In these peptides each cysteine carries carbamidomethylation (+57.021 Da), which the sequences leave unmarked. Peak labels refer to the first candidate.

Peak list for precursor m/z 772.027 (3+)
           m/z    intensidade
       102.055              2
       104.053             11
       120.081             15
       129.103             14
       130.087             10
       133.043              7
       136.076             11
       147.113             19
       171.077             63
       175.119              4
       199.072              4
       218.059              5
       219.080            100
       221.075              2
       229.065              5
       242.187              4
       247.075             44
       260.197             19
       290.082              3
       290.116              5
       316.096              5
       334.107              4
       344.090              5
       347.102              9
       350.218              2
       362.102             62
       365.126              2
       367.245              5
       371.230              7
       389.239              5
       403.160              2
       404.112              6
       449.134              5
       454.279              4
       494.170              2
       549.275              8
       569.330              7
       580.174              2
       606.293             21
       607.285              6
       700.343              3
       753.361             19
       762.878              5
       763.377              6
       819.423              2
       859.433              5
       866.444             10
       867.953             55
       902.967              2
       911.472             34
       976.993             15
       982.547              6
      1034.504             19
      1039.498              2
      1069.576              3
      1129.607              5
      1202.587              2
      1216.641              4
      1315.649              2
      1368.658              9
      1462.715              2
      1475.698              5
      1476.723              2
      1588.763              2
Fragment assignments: y1 +K (147.11); y2 +L (260.20); y3 +E (389.24); y4 +C (549.28); y5 +G (606.29); y6 +F (753.36); y7 +L (866.44); y11 (1368.66); y12++ +R (762.88); y13++ +L (819.42); y14++ +P (867.95); y15++ +S (911.47); y16++ +M (976.99); y17++ +D (1034.50); b2 +DM (247.08); b3 +D (362.10); b5 +MS (580.17); y1-H2O (129.10); y1-NH3 (130.09); y2-H2O (242.19); y3-H2O (371.23); y14-NH3++ (859.43); b2-H2O (229.07); b3-H2O (344.09); a2 (219.08); a3 (334.11); internal GC (218.06); internal CE (290.08); internal GCE (347.10); internal FGC (365.13); internal PLR (367.25); internal SPLR (454.28); internal FGCE (494.17); internal PQNYLF (763.38); imm(E) (102.06); imm(M) (104.05); imm(F) (120.08); imm(C(cam)) (133.04); imm(Y) (136.08)
Proposed peptide: DMDMSPLRPQNYLFGCELK (confident, 99%)
Elemental formula: C100H156N26O31S3 | Calculated mass: 2313.0592 Da | Intensity explained: 79% | Backbone bonds with an ion: 14 of 18 | Source protein: Nucleophosmin (NPM1, P06748) | Organism: Homo sapiens | Neutral mass: 2313.059 Da

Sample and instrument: The sample under study is from Homo sapiens. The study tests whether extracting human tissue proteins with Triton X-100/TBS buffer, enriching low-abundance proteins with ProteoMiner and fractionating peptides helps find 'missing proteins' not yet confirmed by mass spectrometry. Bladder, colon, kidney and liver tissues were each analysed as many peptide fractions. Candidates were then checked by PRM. Recorded for this sample: material: kidney tissue; method: LC-MS/MS, Q Exactive HF. The fragments were produced by HCD.